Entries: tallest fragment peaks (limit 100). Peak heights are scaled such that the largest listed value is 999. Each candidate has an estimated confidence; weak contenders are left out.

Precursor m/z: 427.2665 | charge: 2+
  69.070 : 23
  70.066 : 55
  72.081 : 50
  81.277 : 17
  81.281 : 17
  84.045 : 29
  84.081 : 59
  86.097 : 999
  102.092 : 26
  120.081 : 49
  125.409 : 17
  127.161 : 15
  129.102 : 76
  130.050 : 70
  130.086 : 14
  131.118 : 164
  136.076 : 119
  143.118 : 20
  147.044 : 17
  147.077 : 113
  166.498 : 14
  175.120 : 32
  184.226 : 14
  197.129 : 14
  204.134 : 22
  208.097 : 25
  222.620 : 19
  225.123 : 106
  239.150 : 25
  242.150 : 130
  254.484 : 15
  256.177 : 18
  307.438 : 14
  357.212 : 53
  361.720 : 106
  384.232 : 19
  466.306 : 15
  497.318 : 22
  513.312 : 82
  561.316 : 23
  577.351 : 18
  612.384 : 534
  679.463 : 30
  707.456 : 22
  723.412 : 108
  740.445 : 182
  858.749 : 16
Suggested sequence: IQVRPLQ 99%
Modifications: none
Monoisotopic mass: 852.5181 Da
Error: +0.4 ppm
Share of listed intensity explained: 72%
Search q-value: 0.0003
Residues whose order the peaks leave open: P5-L6
Marked peaks: P immonium at 70.066; V immonium at 72.081; Q-NH3 immonium at 84.045; L/I immonium at 86.097; y1-NH3+ at 130.050; y1+ at 147.077; b2-NH3+ at 225.123; b2+ at 242.150; int(VR) at 256.177; y3+ at 357.212; b4+ at 497.318; y4+ at 513.312; b5-NH3+ at 577.351; y5+ at 612.384; a6+ at 679.463; b6+ at 707.456; y6-NH3+ at 723.412; y6+ at 740.445

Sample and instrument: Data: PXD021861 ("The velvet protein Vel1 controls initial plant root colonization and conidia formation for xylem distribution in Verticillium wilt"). Biological source: Verticillium dahliae JR2. The sample: strain: JR2; material: mycelium; medium: potato dextrose medium; time: 72 h growth; extract: GFP-Trap affinity pull-down. Protein cleavage by trypsin. Instrument: Q Exactive HF. Fragments with a clear isotope pattern were recalculated as singly charged ions.